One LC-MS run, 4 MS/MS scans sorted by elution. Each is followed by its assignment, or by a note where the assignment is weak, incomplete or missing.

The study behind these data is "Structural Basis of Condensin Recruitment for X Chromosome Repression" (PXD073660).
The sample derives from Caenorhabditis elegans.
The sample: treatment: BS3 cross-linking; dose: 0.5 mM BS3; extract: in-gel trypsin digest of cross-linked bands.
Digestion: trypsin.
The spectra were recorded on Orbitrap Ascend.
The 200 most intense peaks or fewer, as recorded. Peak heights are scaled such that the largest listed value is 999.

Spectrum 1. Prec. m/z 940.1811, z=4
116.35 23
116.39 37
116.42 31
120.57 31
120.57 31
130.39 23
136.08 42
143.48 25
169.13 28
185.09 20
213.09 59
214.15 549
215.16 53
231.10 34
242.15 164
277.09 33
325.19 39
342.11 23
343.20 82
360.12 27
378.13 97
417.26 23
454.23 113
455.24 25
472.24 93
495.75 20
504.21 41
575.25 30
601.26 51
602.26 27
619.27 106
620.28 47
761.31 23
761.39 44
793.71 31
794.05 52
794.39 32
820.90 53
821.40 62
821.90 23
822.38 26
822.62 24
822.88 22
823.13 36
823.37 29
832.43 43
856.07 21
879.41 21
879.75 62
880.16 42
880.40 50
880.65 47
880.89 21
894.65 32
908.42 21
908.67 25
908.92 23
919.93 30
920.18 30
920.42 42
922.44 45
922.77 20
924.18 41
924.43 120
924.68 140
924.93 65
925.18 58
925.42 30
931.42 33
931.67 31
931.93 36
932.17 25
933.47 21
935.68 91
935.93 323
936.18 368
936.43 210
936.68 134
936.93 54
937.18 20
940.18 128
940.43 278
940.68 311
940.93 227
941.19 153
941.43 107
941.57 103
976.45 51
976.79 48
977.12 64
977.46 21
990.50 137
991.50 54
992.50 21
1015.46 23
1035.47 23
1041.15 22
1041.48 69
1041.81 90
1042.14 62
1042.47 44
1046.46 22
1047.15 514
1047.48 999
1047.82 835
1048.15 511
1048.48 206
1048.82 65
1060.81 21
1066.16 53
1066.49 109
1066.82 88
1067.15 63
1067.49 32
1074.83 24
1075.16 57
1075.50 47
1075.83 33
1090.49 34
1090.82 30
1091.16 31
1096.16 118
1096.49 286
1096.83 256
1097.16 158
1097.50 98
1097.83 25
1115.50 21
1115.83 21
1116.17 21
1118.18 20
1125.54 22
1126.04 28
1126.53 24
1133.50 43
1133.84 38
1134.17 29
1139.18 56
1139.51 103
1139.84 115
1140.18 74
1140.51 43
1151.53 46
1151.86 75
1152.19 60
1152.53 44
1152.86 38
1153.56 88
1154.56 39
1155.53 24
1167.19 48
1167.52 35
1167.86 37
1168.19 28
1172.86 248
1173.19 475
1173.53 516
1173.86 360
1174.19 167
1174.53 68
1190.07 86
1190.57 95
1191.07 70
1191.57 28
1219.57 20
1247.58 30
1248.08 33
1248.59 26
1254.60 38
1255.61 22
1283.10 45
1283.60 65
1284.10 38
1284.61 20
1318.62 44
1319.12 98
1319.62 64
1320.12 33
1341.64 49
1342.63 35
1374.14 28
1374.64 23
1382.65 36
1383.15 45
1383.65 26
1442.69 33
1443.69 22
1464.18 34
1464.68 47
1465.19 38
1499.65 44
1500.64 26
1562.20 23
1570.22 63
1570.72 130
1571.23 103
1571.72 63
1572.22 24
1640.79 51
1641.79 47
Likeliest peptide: [Carbamidomethyl]-ALTEM[Oxidation]PDYQAADERPNNQPTTSTYGTANTENRK
Conf.: leaning
Other candidates: none
Identified fragments: y28+++ 13C at 1047.48, y28+++ 13C2 at 1047.82, a2 at 214.15, y31+++ 13C2 at 1173.53, y28+++ at 1047.15, y28+++ 13C3 at 1048.15, y31+++ 13C at 1173.19, precursor-NH3++++ 13C at 936.18, y31+++ 13C3 at 1173.86, precursor-NH3++++ at 935.93, precursor++++ 13C2 at 940.68, y29+++ 13C at 1096.49, precursor++++ 13C at 940.43, y29+++ 13C2 at 1096.83, y31+++ at 1172.86, precursor++++ 13C3 at 940.93, precursor-NH3++++ 13C2 at 936.43, b2 at 242.15, y29+++ 13C3 at 1097.16, precursor-CH4SO++++ 13C2 at 924.68, y9 at 990.50, precursor-NH3++++ 13C3 at 936.68, y28++ 13C at 1570.72, precursor++++ at 940.18, precursor-CH4SO++++ 13C at 924.43, y29+++ at 1096.16, y30+++ 13C2 at 1139.84, b4-H2O at 454.23, b5 at 619.27, y30+++ 13C at 1139.51, y28++ 13C2 at 1571.23, y24++ 13C at 1319.12, internal TEM[Oxidation] at 378.13, y21++ 13C at 1190.57, b4 at 472.24, precursor-H2O++++ at 935.68, y10 at 1153.56, y21++ at 1190.07, b3 at 343.20, y30+++ 13C3 at 1140.18, y21++ 13C2 at 1191.07, precursor-CH4SO++++ 13C3 at 924.93, y23++ 13C at 1283.60, y26+++ 13C2 at 977.12, y24++ 13C2 at 1319.62, y28++ at 1570.22, y28++ 13C3 at 1571.72, y24+++ 13C at 879.75, y15++ 13C at 821.40, internal PD at 213.09, y30+++ at 1139.18, y9 13C at 991.50, a2 13C at 215.16, y15++ at 820.90, y21+++ 13C at 794.05, b5-H2O at 601.26, y15 at 1640.79, y26+++ at 976.45, y12 at 1341.64, y26+++ 13C at 976.79, y15 13C at 1641.79, y26++ 13C at 1464.68, b5 13C at 620.28, y25++ 13C at 1383.15, y23++ at 1283.10, y6 at 761.39, y24++ at 1318.62, y7 at 832.43, imm Y at 136.08, precursor-CH4SO++++ at 924.18, internal PDYQ at 504.21, y10 13C at 1154.56, b3-H2O at 325.19, y23++ 13C2 at 1284.10, y26++ 13C2 at 1465.19, y11 at 1254.60, y25++ at 1382.65, y12 13C at 1342.63, internal TE at 231.10, y26++ at 1464.18, y22++ 13C at 1248.08, y24++ 13C3 at 1320.12, internal EM[Oxidation] at 277.09, y13 at 1442.69, y21+++ 13C2 at 794.39, y21+++ at 793.71, y22++ at 1247.58, internal PDYQA at 575.25, y21++ 13C3 at 1191.57, y20++ 13C at 1126.04, y25-NH3++ at 1374.14, internal M[Oxidation]PD at 360.12, b5-H2O 13C at 602.26, y25++ 13C2 at 1383.65, y22++ 13C2 at 1248.59, b4-H2O 13C at 455.24, y3 at 417.26, y25-NH3++ 13C at 1374.64, y15++ 13C2 at 821.90, y13 13C at 1443.69, y11 13C at 1255.61, y20++ at 1125.54, y9 13C2 at 992.50, y8 at 933.47, y26+++ 13C3 at 977.46, y24+++ at 879.41, internal PD-CO at 185.09, y23++ 13C3 at 1284.61, y9++ at 495.75

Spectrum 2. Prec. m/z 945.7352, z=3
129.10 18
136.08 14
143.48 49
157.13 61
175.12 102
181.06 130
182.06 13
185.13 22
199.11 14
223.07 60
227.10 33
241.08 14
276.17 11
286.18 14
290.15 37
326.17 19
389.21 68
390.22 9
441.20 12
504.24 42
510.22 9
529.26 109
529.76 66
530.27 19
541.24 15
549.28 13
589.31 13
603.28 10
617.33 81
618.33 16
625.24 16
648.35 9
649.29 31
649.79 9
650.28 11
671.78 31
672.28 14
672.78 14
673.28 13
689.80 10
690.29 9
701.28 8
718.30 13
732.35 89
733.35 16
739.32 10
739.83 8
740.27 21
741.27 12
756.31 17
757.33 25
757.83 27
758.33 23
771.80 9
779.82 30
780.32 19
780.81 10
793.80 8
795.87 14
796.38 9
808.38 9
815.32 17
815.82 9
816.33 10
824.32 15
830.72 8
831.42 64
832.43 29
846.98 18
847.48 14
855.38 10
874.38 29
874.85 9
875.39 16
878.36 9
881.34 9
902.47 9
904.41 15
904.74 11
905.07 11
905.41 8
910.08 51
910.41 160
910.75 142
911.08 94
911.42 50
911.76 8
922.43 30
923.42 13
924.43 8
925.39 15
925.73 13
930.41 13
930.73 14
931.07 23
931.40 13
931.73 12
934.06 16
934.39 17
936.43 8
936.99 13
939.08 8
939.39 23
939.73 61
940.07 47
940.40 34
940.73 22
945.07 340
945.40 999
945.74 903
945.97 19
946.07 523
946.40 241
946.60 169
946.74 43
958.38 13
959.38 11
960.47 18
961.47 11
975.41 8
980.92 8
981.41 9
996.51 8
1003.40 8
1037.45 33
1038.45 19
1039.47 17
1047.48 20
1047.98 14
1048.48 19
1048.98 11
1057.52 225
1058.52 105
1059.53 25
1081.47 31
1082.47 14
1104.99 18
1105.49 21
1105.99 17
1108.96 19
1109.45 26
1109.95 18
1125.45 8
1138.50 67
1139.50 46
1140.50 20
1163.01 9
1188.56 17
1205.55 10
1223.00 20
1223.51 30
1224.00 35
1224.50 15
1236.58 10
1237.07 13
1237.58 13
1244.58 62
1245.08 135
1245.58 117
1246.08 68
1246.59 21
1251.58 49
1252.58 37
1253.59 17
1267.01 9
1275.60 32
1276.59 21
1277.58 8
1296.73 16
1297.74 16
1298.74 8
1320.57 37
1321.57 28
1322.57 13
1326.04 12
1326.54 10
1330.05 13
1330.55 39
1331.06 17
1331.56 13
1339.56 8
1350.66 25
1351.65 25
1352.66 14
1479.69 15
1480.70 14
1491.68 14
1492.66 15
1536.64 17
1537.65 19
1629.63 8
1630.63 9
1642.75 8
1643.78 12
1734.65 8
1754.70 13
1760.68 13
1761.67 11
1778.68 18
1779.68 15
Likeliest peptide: ALTSDDDRPYADTDSMPEVDLDVDR + an aluminium ion in place of three protons (+23.958 Da) (site open)
Conf.: fairly confident
Other candidates: none
Identified fragments: precursor+++ at 945.74, precursor+++ 13C at 946.07, y9 at 1057.52, y9++ at 529.26, y9 13C at 1058.52, y1 at 175.12, y6 at 732.35, y5 at 617.33, y3 at 389.21, y9++ 13C at 529.76, y7 at 831.42, a2 at 157.13, precursor-H2O+++ at 939.73, precursor-H2O+++ 13C at 940.07, y4 at 504.24, y2 at 290.15, y21-H2O++ 13C2 at 1224.00, precursor-H2O+++ 13C2 at 940.40, internal PE at 227.10, y11 at 1275.60, y21-H2O++ 13C at 1223.51, y7 13C at 832.43, b8 at 874.38, y9 13C2 at 1059.53, b2 at 185.13, precursor-H2O+++ 13C3 at 940.73, y11 13C at 1276.59, y21-H2O++ at 1223.00, internal PEV at 326.17, y9++ 13C2 at 530.27, y8 at 960.47, b16 at 1778.68, b15-H2O++ at 815.32, y10 at 1188.56, y6 13C at 733.35, y5 13C at 618.33, b8 13C at 875.39, b16 13C at 1779.68, b15++ at 824.32, y21-H2O++ 13C3 at 1224.50, y13 at 1491.68, b3 at 286.18, imm Y at 136.08, internal PE-CO at 199.11, b16-H2O at 1760.68, b7 at 718.30, internal PEVD at 441.20, y23++ at 1326.04, b16-H2O 13C at 1761.67, y8 13C at 961.47, b15-H2O++ 13C2 at 816.33, b11 at 1205.55, b14++ at 780.81, b11++ at 603.28, y23++ 13C at 1326.54, b15-H2O 13C at 1630.63, b16-NH3++ at 881.34, y3 13C at 390.22, b14-H2O++ at 771.80, a7 at 690.29, y22-NH3++ at 1267.01, b15-H2O++ 13C at 815.82, b15-H2O at 1629.63, y11 13C2 at 1277.58

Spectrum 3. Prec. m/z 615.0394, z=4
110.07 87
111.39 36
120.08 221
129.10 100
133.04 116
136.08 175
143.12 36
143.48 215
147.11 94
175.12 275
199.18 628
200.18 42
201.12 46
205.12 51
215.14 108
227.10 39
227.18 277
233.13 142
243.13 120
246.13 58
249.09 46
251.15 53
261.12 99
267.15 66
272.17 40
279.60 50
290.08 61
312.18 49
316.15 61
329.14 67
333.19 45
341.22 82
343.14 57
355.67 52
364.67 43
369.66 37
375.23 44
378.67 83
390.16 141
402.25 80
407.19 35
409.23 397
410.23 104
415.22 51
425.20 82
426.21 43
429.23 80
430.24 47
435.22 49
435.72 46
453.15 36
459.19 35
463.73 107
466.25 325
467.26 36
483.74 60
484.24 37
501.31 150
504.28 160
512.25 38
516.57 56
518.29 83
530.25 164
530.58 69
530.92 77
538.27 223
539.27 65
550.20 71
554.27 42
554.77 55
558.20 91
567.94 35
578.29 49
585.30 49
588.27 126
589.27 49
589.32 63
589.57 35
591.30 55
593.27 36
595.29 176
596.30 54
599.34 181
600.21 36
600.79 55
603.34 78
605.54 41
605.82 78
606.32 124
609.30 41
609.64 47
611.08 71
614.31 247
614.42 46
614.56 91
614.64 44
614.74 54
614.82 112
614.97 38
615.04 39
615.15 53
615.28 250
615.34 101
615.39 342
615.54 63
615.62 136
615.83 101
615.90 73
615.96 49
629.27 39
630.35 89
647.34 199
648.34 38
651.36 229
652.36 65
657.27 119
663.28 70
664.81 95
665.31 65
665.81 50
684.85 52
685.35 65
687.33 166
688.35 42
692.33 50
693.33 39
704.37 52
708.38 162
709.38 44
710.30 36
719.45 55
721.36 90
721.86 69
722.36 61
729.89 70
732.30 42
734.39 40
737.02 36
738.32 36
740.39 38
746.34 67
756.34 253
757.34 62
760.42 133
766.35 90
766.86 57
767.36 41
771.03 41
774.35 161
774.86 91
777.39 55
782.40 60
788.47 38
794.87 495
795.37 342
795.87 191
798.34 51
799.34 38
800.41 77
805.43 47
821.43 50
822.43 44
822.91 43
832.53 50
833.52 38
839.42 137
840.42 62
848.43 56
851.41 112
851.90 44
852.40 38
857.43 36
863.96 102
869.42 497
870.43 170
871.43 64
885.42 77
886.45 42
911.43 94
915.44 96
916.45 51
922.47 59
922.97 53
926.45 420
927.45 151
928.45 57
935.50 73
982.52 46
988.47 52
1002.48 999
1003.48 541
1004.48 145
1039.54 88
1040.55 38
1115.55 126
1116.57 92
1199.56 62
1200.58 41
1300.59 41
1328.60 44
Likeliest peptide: M[Oxidation]TDGHVVLPYEC[Carbamidomethyl]ISMIE[Carbamidomethyl]PHR
Conf.: tentative
Other candidates: M[Oxidation]TDGHVVLPYEC[Carbamidomethyl]ISM[Carbamidomethyl]IEPHR [doubtful]
Localization is not certain.
Identified fragments (best match): b8 at 869.42, y12++ at 794.87, y7 at 926.45, y3 at 409.23, y12++ 13C at 795.37, y1 at 175.12, b7 at 756.34, y12++ 13C2 at 795.87, y4 at 595.29, imm Y at 136.08, b8 13C at 870.43, y12+++ at 530.25, y5 at 708.38, y7 13C at 927.45, internal PYE at 390.16, y6 at 839.42, b6 at 657.27, imm C(cam) at 133.04, y13++ at 851.41, y7++ at 463.73, y3 13C at 410.23, y10++ at 664.81, b5 at 558.20, b13++ at 766.35, y8 at 1039.54, imm H at 110.07, b7++ at 378.67, y12+++ 13C2 at 530.92, internal PYEC[Carbamidomethyl] at 550.20, internal PYEC[Carbamidomethyl]I at 663.28, y12+++ 13C at 530.58, y11++ at 746.34, b6++ at 329.14, y10++ 13C at 665.31, b7 13C at 757.34, y6 13C at 840.42, y9 at 1199.56, b9++ at 483.74, y7 13C2 at 928.45, b13++ 13C at 766.86, y4 13C at 596.30, y3++ at 205.12, b7-CH4SO at 692.33, y10++ 13C2 at 665.81, b5++ at 279.60, b8++ at 435.22, y2 at 312.18, b2 at 249.09, b8++ 13C at 435.72, y10 at 1328.60, y5 13C at 709.38, b13++ 13C2 at 767.36, b7-CH4SO 13C at 693.33, precursor++++ at 615.04, a6 at 629.27, y8 13C at 1040.55, b7-H2O++ at 369.66, b9++ 13C at 484.24, b7-H2O at 738.32, y18+++ at 737.02, internal YEC[Carbamidomethyl] at 453.15, b6-CH4SO at 593.27, y13+++ at 567.94

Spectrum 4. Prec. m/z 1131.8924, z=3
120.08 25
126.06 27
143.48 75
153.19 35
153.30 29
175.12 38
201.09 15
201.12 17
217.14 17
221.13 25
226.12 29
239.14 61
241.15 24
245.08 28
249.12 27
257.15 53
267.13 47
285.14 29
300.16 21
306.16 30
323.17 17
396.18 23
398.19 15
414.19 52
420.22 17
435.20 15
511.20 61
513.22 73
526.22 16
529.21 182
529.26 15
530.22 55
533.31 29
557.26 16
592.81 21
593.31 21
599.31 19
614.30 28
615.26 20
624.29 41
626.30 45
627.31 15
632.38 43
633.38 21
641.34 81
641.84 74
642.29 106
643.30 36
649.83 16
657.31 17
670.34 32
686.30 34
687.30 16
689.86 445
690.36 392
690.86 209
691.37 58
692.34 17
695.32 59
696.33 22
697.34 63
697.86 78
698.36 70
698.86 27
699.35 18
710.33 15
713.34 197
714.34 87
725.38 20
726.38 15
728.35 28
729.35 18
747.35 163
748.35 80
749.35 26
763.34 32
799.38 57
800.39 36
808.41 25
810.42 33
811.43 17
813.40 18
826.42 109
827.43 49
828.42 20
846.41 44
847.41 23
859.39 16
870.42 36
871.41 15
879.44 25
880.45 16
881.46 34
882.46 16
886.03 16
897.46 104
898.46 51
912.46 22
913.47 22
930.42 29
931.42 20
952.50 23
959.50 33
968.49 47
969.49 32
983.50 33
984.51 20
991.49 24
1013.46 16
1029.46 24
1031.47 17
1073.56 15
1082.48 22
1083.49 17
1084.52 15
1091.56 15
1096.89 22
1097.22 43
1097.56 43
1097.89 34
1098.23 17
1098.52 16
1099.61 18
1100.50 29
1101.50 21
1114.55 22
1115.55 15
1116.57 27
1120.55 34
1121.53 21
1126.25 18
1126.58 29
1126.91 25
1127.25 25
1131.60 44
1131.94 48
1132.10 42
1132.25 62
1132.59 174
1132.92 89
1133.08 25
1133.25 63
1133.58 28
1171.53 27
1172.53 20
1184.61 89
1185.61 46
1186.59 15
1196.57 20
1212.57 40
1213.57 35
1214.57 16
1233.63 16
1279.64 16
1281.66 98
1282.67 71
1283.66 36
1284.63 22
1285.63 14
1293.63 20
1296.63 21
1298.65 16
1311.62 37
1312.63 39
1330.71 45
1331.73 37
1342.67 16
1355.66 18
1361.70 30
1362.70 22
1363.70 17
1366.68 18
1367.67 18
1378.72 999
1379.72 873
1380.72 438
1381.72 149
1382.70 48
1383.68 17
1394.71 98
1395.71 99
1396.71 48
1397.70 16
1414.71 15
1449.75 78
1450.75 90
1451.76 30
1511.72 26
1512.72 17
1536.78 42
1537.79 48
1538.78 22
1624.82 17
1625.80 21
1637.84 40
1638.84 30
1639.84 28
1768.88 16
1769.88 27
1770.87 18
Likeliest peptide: [Carbamyl]-ELEDIALAADEVAELMTSAPPPQLVGPSAEMR
Conf.: doubtful
Other candidates: none
Identified fragments: y13 at 1378.72, y13 13C at 1379.72, y13++ at 689.86, y13 13C2 at 1380.72, y13++ 13C at 690.36, y13++ 13C2 at 690.86, y7 at 747.35, y13 13C3 at 1381.72, y12 at 1281.66, y14 13C at 1450.75, y11 at 1184.61, y12++ at 641.34, y7 13C at 748.35, y14 at 1449.75, y12++ 13C at 641.84, y12 13C at 1282.67, y13++ 13C3 at 691.37, y15 13C at 1537.79, y11 13C at 1185.61, y8 at 846.41, internal PPPQLV at 632.38, y15 at 1536.78, y16 at 1637.84, b12 at 1312.63, y1 at 175.12, y12 13C2 at 1283.66, y9 at 959.50, y16-H2O++ at 810.42, y14 13C2 at 1451.76, y16 13C at 1638.84, y13-NH3 at 1361.70, y2 at 306.16, internal PPPQL at 533.31, internal PQ at 226.12, y16 13C2 at 1639.84, internal ED at 245.08, y17 13C at 1769.88, y7 13C2 at 749.35, y8 13C at 847.41, y13-NH3 13C at 1362.70, y15 13C2 at 1538.78, a12 at 1284.63, y11++ at 592.81, internal DIA at 300.16, y11++ 13C at 593.31, b15 at 1625.80, internal PPPQLV 13C at 633.38, y14++ at 725.38, y17 13C2 at 1770.87, internal PPPQ at 420.22, y13-NH3 13C2 at 1363.70, internal PPQ at 323.17, y17 at 1768.88, y3 at 435.20, internal AE at 201.09, b10 at 1084.52, a12 13C at 1285.63